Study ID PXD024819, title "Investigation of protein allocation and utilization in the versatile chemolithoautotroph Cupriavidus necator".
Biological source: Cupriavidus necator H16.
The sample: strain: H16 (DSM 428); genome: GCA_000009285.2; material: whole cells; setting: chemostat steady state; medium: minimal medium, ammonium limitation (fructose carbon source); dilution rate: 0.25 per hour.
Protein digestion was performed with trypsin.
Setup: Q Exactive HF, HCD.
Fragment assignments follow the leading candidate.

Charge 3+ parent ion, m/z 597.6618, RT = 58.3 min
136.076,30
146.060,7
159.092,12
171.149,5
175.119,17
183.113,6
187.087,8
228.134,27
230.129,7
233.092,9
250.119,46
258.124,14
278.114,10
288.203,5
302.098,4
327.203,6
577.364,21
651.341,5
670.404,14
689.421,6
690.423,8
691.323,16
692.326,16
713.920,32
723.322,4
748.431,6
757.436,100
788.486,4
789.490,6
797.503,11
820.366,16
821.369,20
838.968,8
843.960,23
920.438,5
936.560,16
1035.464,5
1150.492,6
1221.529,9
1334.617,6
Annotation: 175.12 = y1 +R; 288.20 = y2 +L; 797.50 = y6; 577.36 = y9^2+ +SLR; 670.40 = y10^2+ +W; 713.92 = y11^2+ +S; 757.44 = y12^2+ +S; 838.97 = y13^2+ +Y; 278.11 = b2 +NY; 748.43 = y12-H2O^2+; 820.37 = b7-H2O; 250.12 = a2; 136.08 = Imm-Y; 159.09 = Imm-W
Likeliest peptide: NYSSWSLRPWLLLR
Assignment confidence: very high, 99%
PTMs: none; Molecular formula: C85H127N23O20; Theoretical neutral mass: 1789.9628 Da; Cleavages seen: 8 of 13; From protein: Glutathione S-transferase (H16_A0252, Q0KF17); Residues: 9-22; Neutral mass: 1789.964 Da; Residues whose order the peaks leave open: S6-R8, P9-L12